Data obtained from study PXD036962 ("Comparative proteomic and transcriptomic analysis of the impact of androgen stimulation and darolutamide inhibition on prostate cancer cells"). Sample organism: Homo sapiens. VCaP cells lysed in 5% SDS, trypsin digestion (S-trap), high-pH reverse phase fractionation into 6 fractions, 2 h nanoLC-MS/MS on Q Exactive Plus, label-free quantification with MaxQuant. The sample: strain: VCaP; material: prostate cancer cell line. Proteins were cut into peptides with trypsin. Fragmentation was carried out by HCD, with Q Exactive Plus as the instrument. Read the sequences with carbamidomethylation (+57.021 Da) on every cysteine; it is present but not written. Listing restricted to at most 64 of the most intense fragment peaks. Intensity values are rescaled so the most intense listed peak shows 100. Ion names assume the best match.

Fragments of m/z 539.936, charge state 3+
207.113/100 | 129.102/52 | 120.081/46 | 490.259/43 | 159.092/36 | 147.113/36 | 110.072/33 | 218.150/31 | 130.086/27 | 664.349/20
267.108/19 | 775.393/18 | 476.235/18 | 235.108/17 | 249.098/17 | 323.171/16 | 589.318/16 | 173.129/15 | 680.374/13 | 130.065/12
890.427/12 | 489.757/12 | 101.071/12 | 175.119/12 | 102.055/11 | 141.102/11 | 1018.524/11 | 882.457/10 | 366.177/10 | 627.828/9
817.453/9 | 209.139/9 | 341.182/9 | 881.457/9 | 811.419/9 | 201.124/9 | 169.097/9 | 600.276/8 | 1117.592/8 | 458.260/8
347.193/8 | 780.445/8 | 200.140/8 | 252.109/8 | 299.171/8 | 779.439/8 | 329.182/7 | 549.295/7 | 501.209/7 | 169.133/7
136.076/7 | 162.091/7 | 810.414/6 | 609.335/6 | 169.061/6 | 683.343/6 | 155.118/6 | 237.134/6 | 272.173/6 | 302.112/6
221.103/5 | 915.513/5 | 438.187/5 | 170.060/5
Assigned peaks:
- a2, 207.113
- y1-H2O, 129.102
- imm. F, 120.081
- imm. W, 159.092
- y1, 147.113
- imm. H, 110.072
- y2, 218.150
- y1-NH3, 130.086
- int EH, 267.108
- y6, 775.393
- y4, 476.235
- b2, 235.108
- int EH-H2O, 249.098
- y5, 589.318
- y7, 890.427
- imm. E, 102.055
- y8, 1018.524
- int EHV, 366.177
- y10²⁺, 627.828
- int HV-CO, 209.139
- y2-NH3, 201.124
- b5, 600.276
- y9, 1117.592
- y3, 347.193
- y2-H2O, 200.140
- y3-H2O, 329.182
- b4, 501.209
- y11-H2O²⁺, 683.343
- int HV, 237.134
- int DW, 302.112
Matches:
- SFEHVKDWLEEAK	secure
Chemical formula: C74H108N18O23
Calculated mass: 1616.7835 Da
Intensity explained: 64%
Cleavages seen: 11 of 12
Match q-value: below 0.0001
From protein: Ras-related protein Rab-39A (RAB39A, Q14964)
Protein's organism: Homo sapiens
Observed mass: 1616.786 Da